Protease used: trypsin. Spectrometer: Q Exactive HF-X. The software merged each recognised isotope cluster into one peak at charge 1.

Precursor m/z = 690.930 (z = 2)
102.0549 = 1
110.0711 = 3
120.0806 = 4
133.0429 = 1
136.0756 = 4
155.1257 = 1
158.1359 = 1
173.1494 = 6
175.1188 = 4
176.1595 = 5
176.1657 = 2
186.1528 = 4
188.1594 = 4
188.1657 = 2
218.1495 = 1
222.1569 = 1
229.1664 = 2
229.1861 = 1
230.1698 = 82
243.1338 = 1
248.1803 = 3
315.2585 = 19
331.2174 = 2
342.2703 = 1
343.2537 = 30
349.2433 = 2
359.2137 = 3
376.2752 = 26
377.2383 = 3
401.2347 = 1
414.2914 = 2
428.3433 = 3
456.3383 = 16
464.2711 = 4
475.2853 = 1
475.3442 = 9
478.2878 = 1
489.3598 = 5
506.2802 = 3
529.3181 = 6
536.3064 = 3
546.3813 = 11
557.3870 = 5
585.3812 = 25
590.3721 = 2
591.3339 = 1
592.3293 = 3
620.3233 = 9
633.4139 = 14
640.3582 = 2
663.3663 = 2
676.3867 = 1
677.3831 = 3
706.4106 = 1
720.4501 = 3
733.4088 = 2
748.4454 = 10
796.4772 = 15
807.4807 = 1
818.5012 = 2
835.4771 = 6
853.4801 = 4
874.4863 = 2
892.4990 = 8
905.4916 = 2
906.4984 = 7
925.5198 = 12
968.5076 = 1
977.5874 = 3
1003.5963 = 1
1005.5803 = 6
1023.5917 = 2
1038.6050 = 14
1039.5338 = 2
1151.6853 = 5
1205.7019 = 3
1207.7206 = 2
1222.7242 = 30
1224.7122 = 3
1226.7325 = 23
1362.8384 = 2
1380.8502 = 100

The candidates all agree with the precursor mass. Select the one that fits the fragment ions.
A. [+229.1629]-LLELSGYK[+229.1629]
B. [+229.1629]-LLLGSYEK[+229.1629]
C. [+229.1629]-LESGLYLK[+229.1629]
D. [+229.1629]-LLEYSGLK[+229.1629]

Pick D, [+229.1629]-LLEYSGLK[+229.1629].

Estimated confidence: 99%
Explained peaks:
* 376.2752 = y1
* 489.3598 = y2
* 546.3813 = y3
* 633.4139 = y4
* 796.4772 = y5
* 925.5198 = y6
* 1038.6050 = y7
* 343.2537 = b1
* 456.3383 = b2
* 585.3812 = b3
* 748.4454 = b4
* 835.4771 = b5
* 892.4990 = b6
* 1005.5803 = b7
* 874.4863 = b6-H2O
* 315.2585 = a1
* 428.3433 = a2
* 557.3870 = a3
* 720.4501 = a4
* 807.4807 = a5
* 977.5874 = a7
* 1380.8502 = prec
* 102.0549 = imm E
* 136.0756 = imm Y
* 230.1698 = tag ion